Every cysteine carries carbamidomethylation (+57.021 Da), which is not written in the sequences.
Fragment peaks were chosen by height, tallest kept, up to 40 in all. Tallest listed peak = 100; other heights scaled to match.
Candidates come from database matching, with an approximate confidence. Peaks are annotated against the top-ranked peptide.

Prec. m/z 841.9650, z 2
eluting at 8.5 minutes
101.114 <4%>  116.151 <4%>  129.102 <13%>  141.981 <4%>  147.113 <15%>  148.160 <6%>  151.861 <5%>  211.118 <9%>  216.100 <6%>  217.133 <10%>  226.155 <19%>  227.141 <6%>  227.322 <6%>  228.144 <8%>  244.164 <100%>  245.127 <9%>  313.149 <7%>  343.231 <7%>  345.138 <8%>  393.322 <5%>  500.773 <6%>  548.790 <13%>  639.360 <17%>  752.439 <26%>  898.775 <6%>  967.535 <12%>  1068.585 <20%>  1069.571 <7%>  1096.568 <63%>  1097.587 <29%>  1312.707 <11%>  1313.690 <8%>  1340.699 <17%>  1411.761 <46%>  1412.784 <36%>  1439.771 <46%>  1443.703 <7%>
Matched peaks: 244.164 y2, 1096.568 b10, 1439.771 b13, 1411.761 a13, 752.439 b7, 226.155 y2-H2O, 639.360 b6, 1340.699 b12, 147.113 y1, 129.102 y1-H2O, 548.790 b10++, 967.535 b9, 1312.707 a12, 217.133 int(PF-CO), 245.127 int(PF), 211.118 b2-NH3, 228.144 b2, 345.138 int(SQE), 343.231 y3, 313.149 int(PNT), 216.100 int(NT), 227.141 y2-NH3
Proposed sequence: ARPNTVISQEPFVPK - 99%
Chemical formula: C76H123N21O22
Calculated mass: 1681.9152 Da
Mass error: +0.2 ppm
Intensity explained: 75%
Bond coverage: 8 of 14

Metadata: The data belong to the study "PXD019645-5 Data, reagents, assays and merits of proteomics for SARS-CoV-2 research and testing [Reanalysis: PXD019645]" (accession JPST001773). Deep-scale proteomes of cell line models used in SARS-CoV-2 research (Calu-3, Caco-2, ACE2-transfected A549, Vero E6) and proteome changes upon viral infection of Vero E6 cells, reanalysed here. The digestion used trypsin. Run on Orbitrap Fusion Lumos.